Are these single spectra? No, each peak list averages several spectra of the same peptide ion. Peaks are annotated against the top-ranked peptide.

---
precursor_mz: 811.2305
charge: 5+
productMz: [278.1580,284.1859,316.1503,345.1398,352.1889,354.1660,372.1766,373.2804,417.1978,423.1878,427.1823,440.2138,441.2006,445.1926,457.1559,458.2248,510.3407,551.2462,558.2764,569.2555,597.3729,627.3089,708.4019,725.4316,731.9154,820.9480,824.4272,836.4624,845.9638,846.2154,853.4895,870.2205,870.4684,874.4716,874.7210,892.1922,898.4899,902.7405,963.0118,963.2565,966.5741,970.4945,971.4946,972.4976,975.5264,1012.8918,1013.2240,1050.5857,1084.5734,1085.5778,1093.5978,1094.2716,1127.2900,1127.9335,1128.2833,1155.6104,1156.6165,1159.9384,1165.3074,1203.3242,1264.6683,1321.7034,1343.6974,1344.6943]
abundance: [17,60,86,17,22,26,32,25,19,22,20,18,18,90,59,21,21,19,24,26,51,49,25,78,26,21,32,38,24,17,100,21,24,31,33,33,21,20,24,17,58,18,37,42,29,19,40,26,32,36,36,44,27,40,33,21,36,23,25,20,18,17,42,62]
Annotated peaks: 373.2804 [y3] | 510.3407 [y4] | 597.3729 [y5] | 725.4316 [y6] | 853.4895 [y7] | 966.5741 [y8] | 898.4899 [y16^2] | 1085.5778 [y19^2] | 975.5264 [y25^3] | 1013.2240 [y26^3] | 1203.3242 [y31^3] | 316.1503 [b3] | 445.1926 [b4] | 558.2764 [b5] | 708.4019 [y6-NH3] | 836.4624 [y7-NH3] | 427.1823 [b4-H2O] | 417.1978 [a4] | 345.1398 [int NTE] | 354.1660 [int EEL-H2O] | 372.1766 [int EEL] | 458.2248 [int ELNT]
Putative IDs:
  SVEELNTELLN[+0.9840]LLREQFNLRMQAASGQLQQSHLLK: weak, 45%
  SVEELN[+0.9840]TELLNLLREQFNLRMQAASGQLQQSHLLK: weak, 40%
  other: very weak, 15%
Same sequence; the site is what is uncertain.
From protein: Large ribosomal subunit protein uL29 (rpmC, P0A7M6)
Species: Escherichia coli

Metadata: Sample source (organism): Escherichia coli. MS/MS fragmentation: HCD.